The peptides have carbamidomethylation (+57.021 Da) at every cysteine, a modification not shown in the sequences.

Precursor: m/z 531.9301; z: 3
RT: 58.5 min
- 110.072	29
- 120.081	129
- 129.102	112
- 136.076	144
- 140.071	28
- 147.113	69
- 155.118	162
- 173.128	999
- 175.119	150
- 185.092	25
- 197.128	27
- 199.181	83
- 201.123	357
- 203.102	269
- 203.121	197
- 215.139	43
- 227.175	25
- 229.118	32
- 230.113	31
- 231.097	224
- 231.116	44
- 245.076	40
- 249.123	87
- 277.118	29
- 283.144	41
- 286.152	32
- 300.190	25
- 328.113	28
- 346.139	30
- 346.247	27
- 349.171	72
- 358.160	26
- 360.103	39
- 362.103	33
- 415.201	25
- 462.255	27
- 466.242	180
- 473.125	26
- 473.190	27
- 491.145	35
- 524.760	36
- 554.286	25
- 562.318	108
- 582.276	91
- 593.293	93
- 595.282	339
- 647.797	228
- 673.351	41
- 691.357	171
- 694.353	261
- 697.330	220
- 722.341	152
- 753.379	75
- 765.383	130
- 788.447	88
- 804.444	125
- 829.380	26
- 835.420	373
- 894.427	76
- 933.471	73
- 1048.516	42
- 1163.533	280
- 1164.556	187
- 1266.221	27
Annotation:
y1	147.113
y3	346.247
y5	562.318
y6	691.357
y7	804.444
y8	933.471
y9	1048.516
y9 2+	524.760
y10	1163.533
y10 2+	582.276
y11 2+	647.797
y12 2+	697.330
b2	201.123
b3	300.190
y1-H2O	129.102
y6-H2O	673.351
a2	173.128
internal DEI	358.160
internal DDE	360.103
internal MDD	362.103
internal DDEI	473.190
internal MDDE	491.145
Best match: SLVMDDEIESEAKK (confidence 99%)
PTMs: none
Monoisotopic mass: 1592.7604 Da
Protein match: Nexilin (NEXN, Q0ZGT2)
Taxon: Homo sapiens
Order not shown by the fragments: S1-L2, S10-E11, A12-K13

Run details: Taxon: Homo sapiens. Sample details: material: peripheral blood mononuclear cell nuclear extract; treatment: none (nuclear proteome); extract: nuclear extract, FASP digest; method: label-free, SAX fractionation; fraction: SAX pH 4. Note that fragmentation was by HCD.